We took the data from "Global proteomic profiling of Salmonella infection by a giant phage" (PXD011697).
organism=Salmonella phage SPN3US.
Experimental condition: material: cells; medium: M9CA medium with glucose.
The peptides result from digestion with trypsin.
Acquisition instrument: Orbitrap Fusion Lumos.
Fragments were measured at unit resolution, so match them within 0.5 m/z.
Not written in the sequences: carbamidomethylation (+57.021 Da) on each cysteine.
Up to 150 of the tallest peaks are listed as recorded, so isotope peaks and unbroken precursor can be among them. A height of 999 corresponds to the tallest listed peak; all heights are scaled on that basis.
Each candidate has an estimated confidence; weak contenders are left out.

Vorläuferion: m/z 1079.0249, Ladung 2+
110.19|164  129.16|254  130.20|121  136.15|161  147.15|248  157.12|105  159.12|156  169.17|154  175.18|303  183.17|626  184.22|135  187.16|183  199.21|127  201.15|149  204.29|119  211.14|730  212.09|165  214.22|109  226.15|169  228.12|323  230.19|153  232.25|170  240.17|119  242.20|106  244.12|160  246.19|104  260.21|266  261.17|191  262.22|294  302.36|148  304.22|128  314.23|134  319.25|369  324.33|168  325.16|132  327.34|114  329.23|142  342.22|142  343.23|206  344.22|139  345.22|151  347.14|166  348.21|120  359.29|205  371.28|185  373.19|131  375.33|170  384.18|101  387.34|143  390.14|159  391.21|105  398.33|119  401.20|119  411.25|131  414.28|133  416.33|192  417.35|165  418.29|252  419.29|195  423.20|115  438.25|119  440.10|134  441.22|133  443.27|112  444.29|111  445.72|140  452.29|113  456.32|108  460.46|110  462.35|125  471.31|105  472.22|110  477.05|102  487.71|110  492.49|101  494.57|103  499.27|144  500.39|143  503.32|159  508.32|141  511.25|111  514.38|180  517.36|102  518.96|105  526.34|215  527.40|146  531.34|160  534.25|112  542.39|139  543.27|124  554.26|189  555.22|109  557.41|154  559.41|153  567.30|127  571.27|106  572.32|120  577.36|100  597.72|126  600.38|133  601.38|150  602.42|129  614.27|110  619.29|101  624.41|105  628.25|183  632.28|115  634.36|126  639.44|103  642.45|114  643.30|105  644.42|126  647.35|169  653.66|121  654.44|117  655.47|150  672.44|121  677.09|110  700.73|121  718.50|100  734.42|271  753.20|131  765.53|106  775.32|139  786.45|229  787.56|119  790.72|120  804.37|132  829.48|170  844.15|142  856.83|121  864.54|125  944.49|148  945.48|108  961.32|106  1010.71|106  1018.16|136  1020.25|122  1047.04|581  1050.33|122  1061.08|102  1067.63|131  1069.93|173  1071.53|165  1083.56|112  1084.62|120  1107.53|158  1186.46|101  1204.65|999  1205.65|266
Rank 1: INFGVSATYPPFESLDASNK
Assignment confidence: 0.99
Other possibilities: none close
Mods: none
Monoisotopic mass: 2156.0426 Da
Mass error: -3.4 ppm
Cleavages seen: 12 of 19
Neutral mass: 2156.035 Da
Residues the ladder does not order: I1-N2, G4-V5, S6-Y9, P11-E13
Fragment matches: 147.15 -> y1, 261.17 -> y2, 348.21 -> y3, 419.29 -> y4, 534.25 -> y5, 647.35 -> y6, 734.42 -> y7, 1107.53 -> y10, 1204.65 -> y11, 228.12 -> b2, 375.33 -> b3, 531.34 -> b5, 129.16 -> y1-H2O, 211.14 -> b2-NH3, 414.28 -> b4-H2O, 514.38 -> b5-NH3, 600.38 -> b6-H2O, 601.38 -> b6-NH3, 672.44 -> b7-NH3, 503.32 -> a5, 136.15 -> immonium Y, 1205.65 -> y11 isotope